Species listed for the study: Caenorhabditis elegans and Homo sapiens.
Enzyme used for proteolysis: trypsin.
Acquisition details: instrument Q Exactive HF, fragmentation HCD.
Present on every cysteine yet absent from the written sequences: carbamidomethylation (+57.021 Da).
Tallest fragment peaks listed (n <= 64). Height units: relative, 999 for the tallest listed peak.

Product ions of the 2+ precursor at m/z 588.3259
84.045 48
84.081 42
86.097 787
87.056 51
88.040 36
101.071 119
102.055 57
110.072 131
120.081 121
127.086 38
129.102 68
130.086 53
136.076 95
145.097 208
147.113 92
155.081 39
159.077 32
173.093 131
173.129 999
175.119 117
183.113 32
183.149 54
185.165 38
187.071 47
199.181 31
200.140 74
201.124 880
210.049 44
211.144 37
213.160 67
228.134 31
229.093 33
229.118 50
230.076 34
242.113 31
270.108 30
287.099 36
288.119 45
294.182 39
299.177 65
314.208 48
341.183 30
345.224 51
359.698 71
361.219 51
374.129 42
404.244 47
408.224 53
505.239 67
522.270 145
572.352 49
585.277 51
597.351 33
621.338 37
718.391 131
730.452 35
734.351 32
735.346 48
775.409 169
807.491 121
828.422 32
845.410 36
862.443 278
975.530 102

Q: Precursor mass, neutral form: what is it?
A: In daltons, 1174.637, from (m/z − 1.00728) × 2.

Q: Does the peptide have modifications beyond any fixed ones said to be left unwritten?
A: None.

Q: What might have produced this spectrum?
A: SLLSGPVNNFK 99%

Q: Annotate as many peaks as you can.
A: [(84.08, "imm(K-NH3)"), (86.10, "imm(L/I)"), (87.06, "imm(N)"), (120.08, "imm(F)"), (127.09, "internal-GP-CO"), (129.10, "y1-H2O"), (130.09, "y1-NH3"), (147.11, "y1"), (155.08, "internal-GP"), (173.13, "a2"), (183.11, "b2-H2O"), (201.12, "b2"), (229.09, "internal-NN"), (242.11, "internal-SGP"), (294.18, "y2"), (314.21, "b3"), (341.18, "internal-SGPV"), (359.70, "y6++"), (408.22, "y3"), (505.24, "y4-NH3"), (522.27, "y4"), (621.34, "y5"), (718.39, "y6"), (775.41, "y7"), (845.41, "y8-NH3"), (862.44, "y8"), (975.53, "y9")]

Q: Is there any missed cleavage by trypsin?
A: None present.

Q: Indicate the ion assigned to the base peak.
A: The ion at m/z 173.129 is a2, corresponding to the first 2 residues (SL), charge 1+, minus CO.

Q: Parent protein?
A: Innexin-3 (inx-3, Q19746, Caenorhabditis elegans), residues 316 to 326.